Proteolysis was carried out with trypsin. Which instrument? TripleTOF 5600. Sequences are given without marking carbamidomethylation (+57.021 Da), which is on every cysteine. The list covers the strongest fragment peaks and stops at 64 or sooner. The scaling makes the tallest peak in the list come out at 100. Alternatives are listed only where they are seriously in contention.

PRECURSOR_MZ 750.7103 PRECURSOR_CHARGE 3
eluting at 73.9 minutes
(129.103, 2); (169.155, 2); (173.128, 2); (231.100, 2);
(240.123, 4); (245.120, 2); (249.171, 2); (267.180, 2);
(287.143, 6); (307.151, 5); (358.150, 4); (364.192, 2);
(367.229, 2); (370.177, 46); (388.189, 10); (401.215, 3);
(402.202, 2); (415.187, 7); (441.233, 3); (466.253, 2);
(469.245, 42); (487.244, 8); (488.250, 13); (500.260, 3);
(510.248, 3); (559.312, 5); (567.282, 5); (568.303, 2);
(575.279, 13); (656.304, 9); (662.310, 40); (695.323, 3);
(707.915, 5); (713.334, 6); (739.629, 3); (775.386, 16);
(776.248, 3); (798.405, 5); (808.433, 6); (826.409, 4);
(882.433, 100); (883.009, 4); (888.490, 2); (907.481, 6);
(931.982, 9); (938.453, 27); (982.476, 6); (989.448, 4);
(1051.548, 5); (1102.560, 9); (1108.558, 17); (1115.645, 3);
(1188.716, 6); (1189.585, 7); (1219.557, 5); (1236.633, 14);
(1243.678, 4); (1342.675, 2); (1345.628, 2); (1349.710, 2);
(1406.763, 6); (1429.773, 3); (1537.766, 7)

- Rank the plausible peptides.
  {"(+42.01)-MLTVPEMGLQGLYISSSPER": "99%"}

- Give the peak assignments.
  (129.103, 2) unassigned; (169.155, 2) unassigned; (173.128, 2) unassigned; (231.100, 2) unassigned;
(240.123, 4) unassigned; (245.120, 2) unassigned; (249.171, 2) unassigned; (267.180, 2) unassigned;
(287.143, 6) b_2; (307.151, 5) unassigned; (358.150, 4) unassigned; (364.192, 2) unassigned;
(367.229, 2) unassigned; (370.177, 46) b_3-H2O; (388.189, 10) b_3; (401.215, 3) y_3;
(402.202, 2) unassigned; (415.187, 7) unassigned; (441.233, 3) unassigned; (466.253, 2) unassigned;
(469.245, 42) b_4-H2O; (487.244, 8) unassigned; (488.250, 13) y_4; (500.260, 3) unassigned;
(510.248, 3) unassigned; (559.312, 5) unassigned; (567.282, 5) unassigned; (568.303, 2) unassigned;
(575.279, 13) y_5; (656.304, 9) int. PEMGLQ; (662.310, 40) y_6; (695.323, 3) unassigned;
(707.915, 5) unassigned; (713.334, 6) unassigned; (739.629, 3) unassigned; (775.386, 16) y_7;
(776.248, 3) unassigned; (798.405, 5) unassigned; (808.433, 6) unassigned; (826.409, 4) unassigned;
(882.433, 100) y_16^2; (883.009, 4) unassigned; (888.490, 2) unassigned; (907.481, 6) unassigned;
(931.982, 9) y_17^2; (938.453, 27) y_8; (982.476, 6) y_18^2; (989.448, 4) unassigned;
(1051.548, 5) y_9; (1102.560, 9) unassigned; (1108.558, 17) y_10; (1115.645, 3) unassigned;
(1188.716, 6) unassigned; (1189.585, 7) unassigned; (1219.557, 5) unassigned; (1236.633, 14) y_11;
(1243.678, 4) unassigned; (1342.675, 2) unassigned; (1345.628, 2) unassigned; (1349.710, 2) y_12;
(1406.763, 6) unassigned; (1429.773, 3) unassigned; (1537.766, 7) y_14